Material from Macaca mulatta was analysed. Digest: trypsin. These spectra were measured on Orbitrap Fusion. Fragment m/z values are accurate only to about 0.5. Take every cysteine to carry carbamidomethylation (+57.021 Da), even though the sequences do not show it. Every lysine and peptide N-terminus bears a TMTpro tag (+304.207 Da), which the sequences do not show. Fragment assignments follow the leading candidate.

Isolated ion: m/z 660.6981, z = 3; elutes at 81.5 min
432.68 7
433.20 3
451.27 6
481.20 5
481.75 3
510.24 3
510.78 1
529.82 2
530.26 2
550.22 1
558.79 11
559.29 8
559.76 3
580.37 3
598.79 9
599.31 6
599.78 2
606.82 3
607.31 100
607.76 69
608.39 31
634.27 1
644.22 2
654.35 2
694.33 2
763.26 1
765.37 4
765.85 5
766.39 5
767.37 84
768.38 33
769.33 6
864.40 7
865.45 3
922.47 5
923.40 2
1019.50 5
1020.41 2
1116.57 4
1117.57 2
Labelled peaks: 451.27: y1; 580.37: y2; 694.33: y3; 922.47: y5; 1019.50: y6; 510.24: y6^2+; 1116.57: y7; 558.79: y7^2+; 607.31: y8^2+; 654.35: b3; 767.37: b4; 864.40: b5; 481.20: b6^2+; 765.37: b11^2+; 598.79: y8-17^2+ or y8-18^2+; 768.38: b4 isotope; 865.45: b5 isotope; 923.40: y5 isotope; 1020.41: y6 isotope; 1117.57: y7 isotope
Candidate peptides: {"SFDIPPPPMNEK": "confident, 99%"}
PTMs: only the fixed ones
Elemental formula: C78[13C]14H144N16[15N]4O25S
Theoretical neutral mass: 1979.0683 Da
Error: +2.1 ppm
Protein's organism: Macaca mulatta
Neutral mass: 1979.072 Da
Order taken from the database: S1-D3, P8-M9